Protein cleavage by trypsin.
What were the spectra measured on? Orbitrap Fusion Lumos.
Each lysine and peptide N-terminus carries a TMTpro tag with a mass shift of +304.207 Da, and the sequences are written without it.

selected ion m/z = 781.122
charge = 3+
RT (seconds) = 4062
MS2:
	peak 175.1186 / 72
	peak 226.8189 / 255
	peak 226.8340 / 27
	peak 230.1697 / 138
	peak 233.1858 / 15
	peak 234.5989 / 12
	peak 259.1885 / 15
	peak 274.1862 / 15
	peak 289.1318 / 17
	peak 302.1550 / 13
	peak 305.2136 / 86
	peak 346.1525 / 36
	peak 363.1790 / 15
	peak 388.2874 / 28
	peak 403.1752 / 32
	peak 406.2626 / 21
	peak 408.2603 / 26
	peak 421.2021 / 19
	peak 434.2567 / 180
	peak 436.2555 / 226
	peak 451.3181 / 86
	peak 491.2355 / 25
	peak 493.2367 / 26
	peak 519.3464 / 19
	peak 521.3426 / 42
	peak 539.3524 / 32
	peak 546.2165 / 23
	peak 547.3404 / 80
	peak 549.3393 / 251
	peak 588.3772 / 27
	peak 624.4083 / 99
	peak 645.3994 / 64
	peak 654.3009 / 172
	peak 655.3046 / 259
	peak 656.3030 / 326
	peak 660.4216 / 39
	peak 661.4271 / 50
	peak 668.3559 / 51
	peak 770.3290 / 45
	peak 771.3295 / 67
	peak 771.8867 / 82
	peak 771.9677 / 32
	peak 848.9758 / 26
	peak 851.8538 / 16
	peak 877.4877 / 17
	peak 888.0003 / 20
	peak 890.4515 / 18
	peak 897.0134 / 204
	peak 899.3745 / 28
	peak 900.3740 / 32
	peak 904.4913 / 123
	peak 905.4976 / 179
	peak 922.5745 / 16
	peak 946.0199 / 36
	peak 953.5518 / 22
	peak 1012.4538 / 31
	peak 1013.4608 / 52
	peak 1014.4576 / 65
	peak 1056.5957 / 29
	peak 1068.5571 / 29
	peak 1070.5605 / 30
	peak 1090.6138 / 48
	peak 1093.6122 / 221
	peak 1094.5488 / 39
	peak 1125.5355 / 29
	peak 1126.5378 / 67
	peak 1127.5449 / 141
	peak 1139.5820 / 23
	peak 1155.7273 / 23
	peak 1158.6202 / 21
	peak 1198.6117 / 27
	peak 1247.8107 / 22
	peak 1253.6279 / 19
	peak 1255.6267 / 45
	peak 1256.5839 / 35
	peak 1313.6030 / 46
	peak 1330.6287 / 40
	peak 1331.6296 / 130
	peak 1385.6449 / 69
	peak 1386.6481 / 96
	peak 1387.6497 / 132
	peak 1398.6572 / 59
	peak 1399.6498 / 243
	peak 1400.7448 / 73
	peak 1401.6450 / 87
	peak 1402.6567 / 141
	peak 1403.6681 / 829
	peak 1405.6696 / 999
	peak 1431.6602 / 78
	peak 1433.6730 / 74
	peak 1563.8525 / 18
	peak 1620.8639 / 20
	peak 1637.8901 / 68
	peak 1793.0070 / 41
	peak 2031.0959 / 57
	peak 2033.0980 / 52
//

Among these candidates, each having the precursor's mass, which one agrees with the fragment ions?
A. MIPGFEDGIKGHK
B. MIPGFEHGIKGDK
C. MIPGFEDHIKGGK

The answer is A.

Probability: 99%
Assigned peaks: 451.3181 -> y1 | 588.3772 -> y2 | 645.3994 -> y3 | 539.3524 -> y4²⁺ | 1247.8107 -> y6 | 624.4083 -> y6²⁺ | 1793.0070 -> y11 | 897.0134 -> y11²⁺ | 953.5518 -> y12²⁺ | 436.2555 -> b1 | 549.3393 -> b2 | 1094.5488 -> b7 | 848.9758 -> b10²⁺ | 877.4877 -> b11²⁺ | 946.0199 -> b12²⁺ | 888.0003 -> y11-H2O²⁺ | 408.2603 -> a1 | 521.3426 -> a2 | 305.2136 -> intact tag